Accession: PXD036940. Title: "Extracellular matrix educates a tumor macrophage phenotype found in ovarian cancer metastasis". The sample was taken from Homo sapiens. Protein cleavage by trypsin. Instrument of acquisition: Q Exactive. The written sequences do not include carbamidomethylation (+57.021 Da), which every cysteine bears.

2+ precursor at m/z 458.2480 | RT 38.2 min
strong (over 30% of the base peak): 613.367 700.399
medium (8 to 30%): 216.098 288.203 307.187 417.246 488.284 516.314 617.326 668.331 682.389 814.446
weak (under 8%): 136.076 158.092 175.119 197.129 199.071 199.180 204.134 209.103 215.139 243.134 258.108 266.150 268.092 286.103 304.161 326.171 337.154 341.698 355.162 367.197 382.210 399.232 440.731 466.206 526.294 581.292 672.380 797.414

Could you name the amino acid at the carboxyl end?
Arginine, R.

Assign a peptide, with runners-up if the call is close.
{"TNSPVELR": "99%"}

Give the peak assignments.
158.092 -> y1-NH3; 175.119 -> y1; 197.129 -> internal-PV; 199.071 -> b2-NH3; 215.139 -> internal-EL-CO; 216.098 -> b2; 243.134 -> internal-EL; 286.103 -> b3-NH3; 288.203 -> y2; 307.187 -> y5 2+; 326.171 -> internal-PVE; 341.698 -> y6-H2O 2+; 399.232 -> y3-H2O; 417.246 -> y3; 516.314 -> y4; 613.367 -> y5; 682.389 -> y6-H2O; 700.399 -> y6; 797.414 -> y7-NH3; 814.446 -> y7

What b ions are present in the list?
b2.

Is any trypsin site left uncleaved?
None were missed.